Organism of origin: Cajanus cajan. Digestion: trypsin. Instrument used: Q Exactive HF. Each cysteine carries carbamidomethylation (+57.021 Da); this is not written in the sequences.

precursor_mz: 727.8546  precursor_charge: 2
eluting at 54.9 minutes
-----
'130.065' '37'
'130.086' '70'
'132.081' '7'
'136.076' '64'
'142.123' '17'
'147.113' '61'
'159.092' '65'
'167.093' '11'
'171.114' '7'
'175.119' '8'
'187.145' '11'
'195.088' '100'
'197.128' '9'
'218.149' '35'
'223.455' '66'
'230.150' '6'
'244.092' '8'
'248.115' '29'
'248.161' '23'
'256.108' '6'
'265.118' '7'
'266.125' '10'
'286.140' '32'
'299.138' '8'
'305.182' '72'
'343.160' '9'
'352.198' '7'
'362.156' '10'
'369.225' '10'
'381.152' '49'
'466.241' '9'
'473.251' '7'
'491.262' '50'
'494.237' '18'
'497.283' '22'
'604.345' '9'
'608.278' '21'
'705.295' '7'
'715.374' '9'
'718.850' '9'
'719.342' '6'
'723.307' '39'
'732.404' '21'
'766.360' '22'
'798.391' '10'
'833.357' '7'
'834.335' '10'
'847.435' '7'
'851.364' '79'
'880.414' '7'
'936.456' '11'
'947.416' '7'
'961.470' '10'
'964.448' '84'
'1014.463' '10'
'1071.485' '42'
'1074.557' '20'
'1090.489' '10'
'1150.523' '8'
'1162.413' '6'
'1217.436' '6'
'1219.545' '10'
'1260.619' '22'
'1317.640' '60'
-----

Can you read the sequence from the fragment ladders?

Precursor at m/z 727.8546 and 2+, hence neutral mass 1453.695 Da.

In the y series, reading runs from the C-terminus and begins at water plus a proton (19.018):
y1 147.113: +128.095 = K
y2 218.149: +71.036 = A
y3 305.182: +87.033 = S
y4 491.262: +186.080 = W
y5 604.345: +113.083 = L/I
y6 732.404: +128.059 = Q
y7 847.435: +115.031 = D
y8 961.470: +114.035 = N
y9 1074.557: +113.087 = L/I
y? 1260.619: +186.062 = a gap that fits W, or A + D, or E + G (order open)
y? 1317.640: +57.021 = G
The whole peptide (MH+) lies 137.06 above the last y ion, matching H

Series: b; read from: N-terminus; start: a proton (1.007):
b2 195.088: +194.081 = a gap that fits G + H (order open)
b3 266.125: +71.037 = A
b4 381.152: +115.027 = D
b5 494.237: +113.085 = L/I
b6 608.278: +114.041 = N
b7 723.307: +115.029 = D
b8 851.364: +128.057 = Q
b9 964.448: +113.084 = L/I
b10 1150.523: +186.075 = W
Final b -> MH+ less water: 286.17 = residues not identified by this step

The peptide in the match is HGADLNDQLWSAK, at 1453.695 Da by calculation. The steps do not tell L from I, so the letters chosen there are not shown by the ladders.

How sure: 0.99
Annotation:
195.09 b2
964.45 b9
851.36 b8
305.18 y3
130.09 y1-NH3
159.09 imm. W
147.11 y1
1317.64 y12
491.26 y4
381.15 b4
723.31 b7
218.15 y2
248.12 b3-H2O
1260.62 y11
608.28 b6
732.40 y6
1074.56 y9
494.24 b5
167.09 a2
936.46 a9
362.16 b7++
834.34 b8-NH3
961.47 y8
266.13 b3
1219.55 b11-H2O
343.16 int. DLN
718.85 prec-H2O++
466.24 a5
604.35 y5
715.37 y6-NH3
1150.52 b10
244.09 int. DQ
833.36 b8-H2O
473.25 y4-H2O
705.30 b7-H2O
947.42 b9-NH3
847.44 y7
719.34 prec-NH3++